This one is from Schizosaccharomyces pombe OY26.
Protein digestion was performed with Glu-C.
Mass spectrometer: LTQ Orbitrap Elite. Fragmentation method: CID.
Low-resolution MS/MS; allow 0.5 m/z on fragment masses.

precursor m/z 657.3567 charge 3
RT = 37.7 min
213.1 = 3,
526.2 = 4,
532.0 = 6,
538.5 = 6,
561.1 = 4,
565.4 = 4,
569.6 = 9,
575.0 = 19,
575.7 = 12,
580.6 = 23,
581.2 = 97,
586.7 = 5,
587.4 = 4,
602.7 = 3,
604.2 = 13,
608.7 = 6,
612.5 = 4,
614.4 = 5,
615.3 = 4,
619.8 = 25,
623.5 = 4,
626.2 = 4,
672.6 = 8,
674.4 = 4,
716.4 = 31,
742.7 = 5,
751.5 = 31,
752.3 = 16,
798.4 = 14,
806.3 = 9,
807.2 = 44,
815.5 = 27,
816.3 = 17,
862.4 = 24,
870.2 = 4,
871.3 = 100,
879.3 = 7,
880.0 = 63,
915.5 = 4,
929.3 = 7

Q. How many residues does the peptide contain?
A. 17 residues.

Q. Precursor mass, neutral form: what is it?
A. 1969.048 Da; that is (m/z − 1.00728) times 3.

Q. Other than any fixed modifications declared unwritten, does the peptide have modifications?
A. The answer is no.

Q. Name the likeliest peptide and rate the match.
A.
  LVQQASHYKQLRKGANE, 99%

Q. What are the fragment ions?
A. 213.1 b2 | 604.2 y10²⁺ | 619.8 y16³⁺ | 672.6 y11²⁺ | 674.4 y6 | 751.5 y13²⁺ | 806.3 y14-H2O²⁺ | 815.5 y14²⁺ | 879.3 y15²⁺ | 915.5 y8 | 929.3 y16²⁺